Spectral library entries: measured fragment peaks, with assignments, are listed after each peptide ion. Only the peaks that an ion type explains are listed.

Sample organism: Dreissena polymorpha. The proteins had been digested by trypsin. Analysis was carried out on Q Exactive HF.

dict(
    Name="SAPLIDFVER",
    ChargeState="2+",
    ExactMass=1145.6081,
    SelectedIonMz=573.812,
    ms2=[(84.05,4,"imm E-H2O"),(86.10,31,"imm L/I"),(102.06,2,"imm E"),(120.08,11,"imm F"),(131.08,31,"a2+"),(159.08,12,"b2+"),(169.10,1,"int(AP)"),(175.12,19,"y1+"),(183.15,96,"int(PL-CO)"),(211.14,70,"int(PL)"),(229.12,2,"int(ID)"),(238.12,1,"b3-H2O+"),(256.13,12,"b3+"),(287.14,4,"y2-NH3+"),(304.16,2,"y2+"),(324.23,7,"int(PLI)"),(341.22,2,"a4+"),(351.20,1,"b4-H2O+"),(369.21,4,"b4+"),(376.19,1,"int(IDF)"),(386.20,1,"y3-NH3+"),(403.23,5,"y3+"),(439.26,7,"int(PLID)"),(494.78,21,"y8++"),(550.30,39,"y4+"),(665.32,62,"y5+"),(778.41,100,"y6+"),(874.46,4,"y7-NH3+"),(891.49,45,"y7+"),(988.55,27,"y8+")]
)
Conf.: 0.99